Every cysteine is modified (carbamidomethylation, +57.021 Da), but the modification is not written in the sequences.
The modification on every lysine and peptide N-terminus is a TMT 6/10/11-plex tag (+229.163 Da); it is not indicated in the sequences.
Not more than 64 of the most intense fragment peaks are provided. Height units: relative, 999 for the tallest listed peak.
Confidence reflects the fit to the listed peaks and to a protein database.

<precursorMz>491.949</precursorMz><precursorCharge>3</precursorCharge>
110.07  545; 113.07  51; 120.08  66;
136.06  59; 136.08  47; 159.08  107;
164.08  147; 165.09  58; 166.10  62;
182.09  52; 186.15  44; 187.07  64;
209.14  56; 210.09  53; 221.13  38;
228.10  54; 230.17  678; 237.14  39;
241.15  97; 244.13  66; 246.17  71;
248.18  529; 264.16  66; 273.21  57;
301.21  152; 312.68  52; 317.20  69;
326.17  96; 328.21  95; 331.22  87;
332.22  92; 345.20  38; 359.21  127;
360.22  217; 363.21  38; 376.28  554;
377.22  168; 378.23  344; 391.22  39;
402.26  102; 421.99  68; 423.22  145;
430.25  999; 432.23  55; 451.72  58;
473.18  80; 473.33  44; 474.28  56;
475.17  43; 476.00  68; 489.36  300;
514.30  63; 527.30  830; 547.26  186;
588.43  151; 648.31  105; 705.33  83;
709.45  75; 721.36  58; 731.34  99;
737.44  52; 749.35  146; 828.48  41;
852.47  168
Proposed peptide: SDN[+0.9840]TTHVIK [0.99]
Formula: C58[13C]8H110N14[15N]2O21; Theoretical neutral mass: 1472.8241 Da; Cleavages seen: 8 of 8; Protein's organism: Mus musculus
Assignments: 110.07 -> imm. H, 230.17 -> intact tag, 317.20 -> b1, 376.28 -> y1, 432.23 -> b2, 489.36 -> y2, 547.26 -> b3, 588.43 -> y3, 648.31 -> b4, 721.36 -> a5, 731.34 -> b5-H2O, 749.35 -> b5

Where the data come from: In terms of species, the sample is from Mus musculus. The sample: strain: C57BL/6J; material: pancreatic islets.